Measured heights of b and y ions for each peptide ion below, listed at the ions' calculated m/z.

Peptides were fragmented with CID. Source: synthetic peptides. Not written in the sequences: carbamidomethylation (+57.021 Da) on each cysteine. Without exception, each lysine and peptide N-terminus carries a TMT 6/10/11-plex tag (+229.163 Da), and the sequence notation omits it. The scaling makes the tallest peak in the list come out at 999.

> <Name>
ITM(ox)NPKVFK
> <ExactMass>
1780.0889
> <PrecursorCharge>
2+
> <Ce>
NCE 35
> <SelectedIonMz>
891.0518
Product m/z         int         Ion
    343.254         230         b1+
    376.276         250         y1+
    444.302         210         b2+
    490.339          10        y4++
    523.344         529         y2+
    538.865         260        y5++
    580.349          30        b6++
    591.337          90         b3+
    595.887         110        y6++
    622.413         170         y3+
    629.883         120        b7++
    669.404          60        y7++
    703.418         110        b8++
    705.380         380         b4+
    719.928         430        y8++
    802.433          40         b5+
    979.670          70         y4+
   1076.723         999         y5+
   1159.691         120         b6+
   1190.766         390         y6+
   1258.759         350         b7+
   1337.802         110         y7+
   1405.828         260         b8+
   1438.849         310         y8+

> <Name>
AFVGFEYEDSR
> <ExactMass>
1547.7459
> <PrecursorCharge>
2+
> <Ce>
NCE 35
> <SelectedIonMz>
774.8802
Product m/z         int         Ion
    262.151         529         y2+
    301.207         130         b1+
    377.178          60         y3+
    448.276         230         b2+
    506.221          10         y4+
    547.344         200         b3+
    604.366         100         b4+
    669.284         210         y5+
    751.434         140         b5+
    798.326          40         y6+
    880.477         360         b6+
    945.395          50         y7+
   1002.416         280         y8+
   1043.540          90         b7+
   1101.485         140         y9+
   1172.583         140         b8+
   1248.553         160        y10+
   1287.609         999         b9+
   1374.641          40        b10+

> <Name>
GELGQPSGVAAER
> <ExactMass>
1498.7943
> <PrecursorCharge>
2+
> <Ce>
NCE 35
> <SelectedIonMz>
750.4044
Product m/z         int         Ion
    287.192          60         b1+
    304.162          10         y2+
    375.199          30         y3+
    416.234         340         b2+
    446.236          50         y4+
    529.318         180         b3+
    545.304          20         y5+
    586.340         160         b4+
    602.326          70         y6+
    689.358          30         y7+
    714.398         999         b5+
    786.410         729         y8+
    898.483          60         b7+
    914.469          70         y9+
    955.505         150         b8+
    971.490         370        y10+
   1054.573         160         b9+
   1084.575         290        y11+
   1125.610         130        b10+
   1196.647         100        b11+
   1213.617          60        y12+
   1325.690         200        b12+

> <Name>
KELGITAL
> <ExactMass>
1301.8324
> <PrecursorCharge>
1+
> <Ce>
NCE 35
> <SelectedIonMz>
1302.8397
Product m/z         int         Ion
    587.376         270         y6+
    716.419         470         y7+
    829.555         400         b3+
    886.576         619         b4+
    999.660         999         b5+
   1100.708         609         b6+
   1171.745         989         b7+